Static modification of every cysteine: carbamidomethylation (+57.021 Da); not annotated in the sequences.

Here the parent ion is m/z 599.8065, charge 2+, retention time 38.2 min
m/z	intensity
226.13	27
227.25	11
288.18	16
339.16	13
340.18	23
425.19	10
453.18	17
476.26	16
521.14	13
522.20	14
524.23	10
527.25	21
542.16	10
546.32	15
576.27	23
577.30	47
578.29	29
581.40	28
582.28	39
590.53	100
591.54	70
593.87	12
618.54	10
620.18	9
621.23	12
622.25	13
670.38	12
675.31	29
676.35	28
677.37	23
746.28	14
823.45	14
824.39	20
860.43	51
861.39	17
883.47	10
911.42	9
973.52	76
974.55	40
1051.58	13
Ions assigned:
226.13	b2
288.18	y2
339.16	b3
425.19	a4
453.18	b4
524.23	b5
546.32	y4
590.53	p-H2O 2+
675.31	y5
746.28	y6
860.43	y7
861.39	y7 isotope
911.42	b8
973.52	y8
974.55	y8 isotope
Peptide candidates: {"PQINAEEEIR": "very strong, 99%"}
Mods: none
Elemental formula: C50H83N15O19
Calculated monoisotopic mass: 1197.5990 Da
Precursor mass error: -0.4 ppm
Intensity explained: 46%
Backbone bonds with an ion: 6 of 9
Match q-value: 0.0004
Source protein: NH(3)-dependent NAD(+) synthetase (nadE, Q8XDZ9)
Residues: 15-24
Species: Escherichia coli

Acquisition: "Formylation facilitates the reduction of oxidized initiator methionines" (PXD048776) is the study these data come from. The sample was obtained from Escherichia coli. Sample details: method: C18 nanoLC, Orbitrap Fusion Lumos, positive mode, DDA CID. Proteolytic enzyme: trypsin. Fragmentation was carried out by CID. Low-resolution MS/MS; allow 0.5 m/z on fragment masses.